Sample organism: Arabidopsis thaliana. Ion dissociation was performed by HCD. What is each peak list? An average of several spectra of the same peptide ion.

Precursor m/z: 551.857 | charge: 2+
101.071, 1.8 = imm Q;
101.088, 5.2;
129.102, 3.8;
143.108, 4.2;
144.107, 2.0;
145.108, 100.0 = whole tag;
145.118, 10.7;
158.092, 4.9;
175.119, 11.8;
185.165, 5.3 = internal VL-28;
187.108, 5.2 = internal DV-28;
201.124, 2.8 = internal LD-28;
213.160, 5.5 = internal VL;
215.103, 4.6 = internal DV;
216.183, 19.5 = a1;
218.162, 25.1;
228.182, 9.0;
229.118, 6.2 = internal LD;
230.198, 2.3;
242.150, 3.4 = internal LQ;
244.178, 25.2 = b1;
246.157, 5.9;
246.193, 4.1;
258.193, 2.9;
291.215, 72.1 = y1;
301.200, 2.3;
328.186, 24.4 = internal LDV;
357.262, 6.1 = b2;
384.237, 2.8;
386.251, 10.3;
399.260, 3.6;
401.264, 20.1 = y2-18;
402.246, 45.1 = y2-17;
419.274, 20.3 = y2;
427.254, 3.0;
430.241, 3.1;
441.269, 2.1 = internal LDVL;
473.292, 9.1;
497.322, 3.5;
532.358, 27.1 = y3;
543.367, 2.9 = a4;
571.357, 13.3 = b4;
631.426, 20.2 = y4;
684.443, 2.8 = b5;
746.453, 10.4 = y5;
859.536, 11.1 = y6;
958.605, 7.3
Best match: (itraq4)-VLDVLQK(itraq4)
Confidence: high, 99%
Modified residues: an iTRAQ 4-plex tag on the N-terminus and an iTRAQ 4-plex tag on K7 | Theoretical neutral mass: 1101.7001 Da | Bond coverage: 6 of 6 | Order taken from the database: none